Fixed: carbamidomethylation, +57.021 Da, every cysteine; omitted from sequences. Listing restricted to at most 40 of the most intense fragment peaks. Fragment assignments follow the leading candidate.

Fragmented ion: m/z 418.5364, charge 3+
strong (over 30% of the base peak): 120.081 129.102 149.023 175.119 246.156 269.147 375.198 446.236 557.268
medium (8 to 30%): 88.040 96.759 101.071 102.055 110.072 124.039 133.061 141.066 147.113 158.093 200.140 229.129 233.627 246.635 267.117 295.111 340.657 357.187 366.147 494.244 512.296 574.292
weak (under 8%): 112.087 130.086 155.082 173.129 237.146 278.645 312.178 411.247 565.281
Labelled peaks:
y(1) 175.119
y(2) 246.156
y(3) 375.198
y(4) 446.236
y(5) 574.292
b(2) 200.140
b(4) 494.244
b(5) 565.281
b(6)++ 340.657
y(1)-NH3 158.093
y(2)-NH3 229.129
y(3)-H2O 357.187
y(5)-NH3 557.268
y(5)-H2O++ 278.645
internal M[Oxidation]F-CO 267.117
internal M[Oxidation]F 295.111
internal M[Oxidation]FA 366.147
immonium D 88.040
immonium Q 101.071
immonium E 102.055
immonium R-NH3 112.087
immonium F 120.081
Peptide: AKM[Oxidation]FADQAEAR (prob. 0.99)
PTMs: oxidation on M3
Formula: C52H84N16O18S
Error: +0.3 ppm
Bond coverage: 8 of 10
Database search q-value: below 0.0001
Protein: Ribosomal protein L19 (TRIADDRAFT_64417, B3SDH9)
Location: 152-162
Residues whose order the peaks leave open: A1-K2, M3-F4

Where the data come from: In terms of species, the sample is from Trichoplax sp. H2. Protease for the digest: trypsin. Spectra were recorded on Q Exactive using HCD fragmentation.